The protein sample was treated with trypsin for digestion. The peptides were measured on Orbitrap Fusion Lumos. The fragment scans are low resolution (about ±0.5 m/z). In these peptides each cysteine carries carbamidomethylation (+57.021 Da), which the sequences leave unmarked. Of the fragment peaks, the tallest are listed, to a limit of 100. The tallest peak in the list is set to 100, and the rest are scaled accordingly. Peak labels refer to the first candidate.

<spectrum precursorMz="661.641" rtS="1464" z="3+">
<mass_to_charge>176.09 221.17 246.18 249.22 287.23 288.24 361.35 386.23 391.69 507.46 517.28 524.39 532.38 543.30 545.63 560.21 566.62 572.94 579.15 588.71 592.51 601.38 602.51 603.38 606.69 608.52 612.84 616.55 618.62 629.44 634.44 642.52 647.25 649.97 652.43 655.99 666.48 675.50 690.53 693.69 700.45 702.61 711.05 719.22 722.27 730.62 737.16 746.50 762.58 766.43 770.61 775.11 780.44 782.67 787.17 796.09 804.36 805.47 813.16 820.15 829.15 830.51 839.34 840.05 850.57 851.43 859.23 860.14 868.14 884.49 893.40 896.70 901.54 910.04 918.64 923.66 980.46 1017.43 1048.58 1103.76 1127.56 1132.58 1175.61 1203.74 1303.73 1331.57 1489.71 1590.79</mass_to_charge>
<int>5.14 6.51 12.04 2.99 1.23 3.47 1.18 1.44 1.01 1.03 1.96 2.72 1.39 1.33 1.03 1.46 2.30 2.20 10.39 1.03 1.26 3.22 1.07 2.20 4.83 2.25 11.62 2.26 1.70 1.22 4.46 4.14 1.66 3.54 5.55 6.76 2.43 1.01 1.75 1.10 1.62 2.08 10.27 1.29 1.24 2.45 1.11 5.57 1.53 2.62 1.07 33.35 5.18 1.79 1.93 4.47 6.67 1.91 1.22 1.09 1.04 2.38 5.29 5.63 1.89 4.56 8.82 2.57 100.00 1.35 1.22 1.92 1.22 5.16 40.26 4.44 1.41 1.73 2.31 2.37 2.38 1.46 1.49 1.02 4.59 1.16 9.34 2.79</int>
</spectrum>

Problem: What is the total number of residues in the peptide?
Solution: 17 residues long.

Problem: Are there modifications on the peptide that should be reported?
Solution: No.

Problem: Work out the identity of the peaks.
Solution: 246.18 y2 +AR; 524.39 y4 +YD; 652.43 y5 +Q; 780.44 y6 +Q; 851.43 y7 +A; 1127.56 y9 +FE; 642.52 y10++ +R; 711.05 y11++ +H; 746.50 y12++ +A; 775.11 y13++ +G; 868.14 y15++ +GE; 579.15 y15+++; 918.64 y16++ +T; 612.84 y16+++; 249.22 b2 +FT; 666.48 b12++; 730.62 b13++ +Q; 634.44 y5-H2O; 830.51 y14-H2O++; 859.23 y15-H2O++; 288.24 b3-H2O; 221.17 a2; 655.99 p-H2O+++

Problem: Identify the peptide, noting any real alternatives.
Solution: FTGEGAHRFEAQQYDAR [0.99]